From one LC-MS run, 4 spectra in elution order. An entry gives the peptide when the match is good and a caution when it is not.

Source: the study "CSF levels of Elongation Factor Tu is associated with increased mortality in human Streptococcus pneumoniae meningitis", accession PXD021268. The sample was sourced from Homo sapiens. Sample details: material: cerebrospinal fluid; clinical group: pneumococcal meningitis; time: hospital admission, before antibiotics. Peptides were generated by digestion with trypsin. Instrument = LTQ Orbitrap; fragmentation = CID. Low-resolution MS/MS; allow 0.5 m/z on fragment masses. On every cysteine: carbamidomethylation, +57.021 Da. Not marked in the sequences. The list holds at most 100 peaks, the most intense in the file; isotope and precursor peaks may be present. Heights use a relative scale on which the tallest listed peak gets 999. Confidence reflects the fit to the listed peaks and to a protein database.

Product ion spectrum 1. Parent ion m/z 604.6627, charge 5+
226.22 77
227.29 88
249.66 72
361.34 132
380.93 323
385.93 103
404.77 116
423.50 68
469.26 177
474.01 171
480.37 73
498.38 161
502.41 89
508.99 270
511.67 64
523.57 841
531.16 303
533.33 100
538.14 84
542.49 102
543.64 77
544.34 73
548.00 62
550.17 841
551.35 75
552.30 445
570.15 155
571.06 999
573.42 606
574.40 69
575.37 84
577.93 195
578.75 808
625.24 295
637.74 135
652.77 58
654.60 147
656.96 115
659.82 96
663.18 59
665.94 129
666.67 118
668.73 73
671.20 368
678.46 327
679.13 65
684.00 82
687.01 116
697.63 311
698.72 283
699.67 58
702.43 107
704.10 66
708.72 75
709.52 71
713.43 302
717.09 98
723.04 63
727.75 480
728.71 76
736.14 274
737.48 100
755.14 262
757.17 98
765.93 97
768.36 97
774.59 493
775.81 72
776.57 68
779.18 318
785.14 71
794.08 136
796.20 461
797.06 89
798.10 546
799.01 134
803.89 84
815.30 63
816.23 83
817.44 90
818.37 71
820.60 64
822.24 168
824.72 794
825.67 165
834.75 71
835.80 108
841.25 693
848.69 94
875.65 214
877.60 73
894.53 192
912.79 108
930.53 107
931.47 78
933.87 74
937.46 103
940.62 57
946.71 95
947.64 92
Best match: no reliable match

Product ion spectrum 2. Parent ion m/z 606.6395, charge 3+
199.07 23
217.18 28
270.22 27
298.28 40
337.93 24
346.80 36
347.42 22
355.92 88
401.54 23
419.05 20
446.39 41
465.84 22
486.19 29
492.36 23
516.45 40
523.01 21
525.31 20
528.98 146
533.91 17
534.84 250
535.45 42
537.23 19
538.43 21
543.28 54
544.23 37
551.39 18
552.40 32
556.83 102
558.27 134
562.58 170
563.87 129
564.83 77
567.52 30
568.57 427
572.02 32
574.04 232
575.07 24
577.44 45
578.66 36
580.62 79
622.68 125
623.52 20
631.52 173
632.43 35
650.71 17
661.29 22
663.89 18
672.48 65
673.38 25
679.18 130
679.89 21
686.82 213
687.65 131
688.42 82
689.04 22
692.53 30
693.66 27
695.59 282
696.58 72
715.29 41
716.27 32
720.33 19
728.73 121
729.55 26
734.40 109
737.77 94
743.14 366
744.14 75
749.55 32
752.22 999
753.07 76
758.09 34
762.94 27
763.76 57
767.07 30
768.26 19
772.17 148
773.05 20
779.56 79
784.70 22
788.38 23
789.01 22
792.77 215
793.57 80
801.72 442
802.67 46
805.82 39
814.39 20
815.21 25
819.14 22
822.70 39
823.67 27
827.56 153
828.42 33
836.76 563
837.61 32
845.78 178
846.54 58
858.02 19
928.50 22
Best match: unidentified

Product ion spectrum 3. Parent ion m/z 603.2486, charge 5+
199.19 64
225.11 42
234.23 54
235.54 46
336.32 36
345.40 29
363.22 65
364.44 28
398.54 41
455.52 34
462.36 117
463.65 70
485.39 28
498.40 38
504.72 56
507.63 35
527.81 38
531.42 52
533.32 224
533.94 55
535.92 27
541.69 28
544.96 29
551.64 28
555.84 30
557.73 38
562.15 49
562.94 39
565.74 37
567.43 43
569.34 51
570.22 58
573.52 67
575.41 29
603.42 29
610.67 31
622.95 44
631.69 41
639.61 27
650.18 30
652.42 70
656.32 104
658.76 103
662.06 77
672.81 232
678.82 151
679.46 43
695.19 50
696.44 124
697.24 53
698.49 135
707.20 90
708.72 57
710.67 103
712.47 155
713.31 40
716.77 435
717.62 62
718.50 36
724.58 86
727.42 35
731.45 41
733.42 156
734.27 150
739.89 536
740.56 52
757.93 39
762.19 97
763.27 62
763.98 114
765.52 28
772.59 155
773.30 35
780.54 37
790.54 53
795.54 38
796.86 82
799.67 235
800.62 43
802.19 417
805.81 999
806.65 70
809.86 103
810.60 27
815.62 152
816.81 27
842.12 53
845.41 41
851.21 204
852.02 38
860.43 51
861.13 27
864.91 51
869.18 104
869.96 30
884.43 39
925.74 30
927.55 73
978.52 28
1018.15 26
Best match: SHCIAEVENDEMPADLPSLAADFVESK plus a calcium ion in place of two protons (+37.947 Da), site not determined
Est. probability: 0.90
Fragment matches: 225.11 = b2, 234.23 = y2, 363.22 = y3, 462.36 = y4, 569.34 = b5, 696.44 = y13^2+, 698.49 = b6, 724.58 = y6, 802.19 = b14-H2O^2+ or b22^3+, 869.18 = b15^2+

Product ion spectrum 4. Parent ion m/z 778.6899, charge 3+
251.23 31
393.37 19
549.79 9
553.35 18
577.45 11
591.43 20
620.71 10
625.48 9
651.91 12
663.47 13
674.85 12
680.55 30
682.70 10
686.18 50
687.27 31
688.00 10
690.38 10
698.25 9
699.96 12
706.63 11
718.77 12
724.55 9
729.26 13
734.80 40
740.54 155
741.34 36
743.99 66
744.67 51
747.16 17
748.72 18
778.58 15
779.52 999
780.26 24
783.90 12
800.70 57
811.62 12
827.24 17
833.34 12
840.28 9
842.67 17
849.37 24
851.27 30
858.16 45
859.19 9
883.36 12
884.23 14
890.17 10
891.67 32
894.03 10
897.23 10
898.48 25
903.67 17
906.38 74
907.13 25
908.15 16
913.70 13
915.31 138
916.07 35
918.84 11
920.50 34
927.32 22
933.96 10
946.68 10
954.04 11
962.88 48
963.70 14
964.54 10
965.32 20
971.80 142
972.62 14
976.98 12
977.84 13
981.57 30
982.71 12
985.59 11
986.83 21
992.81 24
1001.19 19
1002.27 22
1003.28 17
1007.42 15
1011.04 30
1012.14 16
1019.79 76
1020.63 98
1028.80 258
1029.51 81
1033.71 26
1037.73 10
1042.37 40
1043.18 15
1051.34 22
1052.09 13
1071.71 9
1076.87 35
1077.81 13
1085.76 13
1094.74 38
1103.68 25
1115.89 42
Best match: unidentified